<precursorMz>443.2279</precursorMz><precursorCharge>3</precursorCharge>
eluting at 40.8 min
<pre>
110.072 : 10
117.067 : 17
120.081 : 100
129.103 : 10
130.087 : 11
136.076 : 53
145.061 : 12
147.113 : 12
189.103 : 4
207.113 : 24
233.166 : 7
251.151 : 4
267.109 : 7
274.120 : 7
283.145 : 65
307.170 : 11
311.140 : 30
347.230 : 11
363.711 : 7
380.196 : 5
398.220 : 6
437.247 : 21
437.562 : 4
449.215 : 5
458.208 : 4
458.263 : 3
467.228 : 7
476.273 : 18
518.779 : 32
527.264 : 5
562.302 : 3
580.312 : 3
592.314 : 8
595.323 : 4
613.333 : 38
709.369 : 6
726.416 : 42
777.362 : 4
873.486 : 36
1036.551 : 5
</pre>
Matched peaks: 147.113 y1, 347.230 y3, 476.273 y4, 613.333 y5, 307.170 y5 2+, 726.416 y6, 363.711 y6 2+, 873.486 y7, 437.247 y7 2+, 1036.551 y8, 518.779 y8 2+, 592.314 y9 2+, 145.061 b2, 129.103 y1-H2O, 130.087 y1-NH3, 458.263 y4-H2O, 595.323 y5-H2O, 274.120 b3-H2O, 117.067 a2, 251.151 int(LH), 267.109 int(HE), 283.145 int(FY-CO), 311.140 int(FY), 380.196 int(LHE), 398.220 int(FLH), 458.208 int(FYF), 467.228 int(LHES), 527.264 int(FLHE), 110.072 imm. H, 120.081 imm. F, 136.076 imm. Y
Match: GSFYFLHESLK - confident, 99%
Mods: none
Calculated mass: 1326.6608 Da
Bond coverage: 8 of 10
From protein: Inositol polyphosphate-5-phosphatase A (INPP5A, Q14642)
Taxon: Homo sapiens
Precursor neutral mass: 1326.662 Da

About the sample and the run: The sample derives from Homo sapiens. Fragmentation | HCD.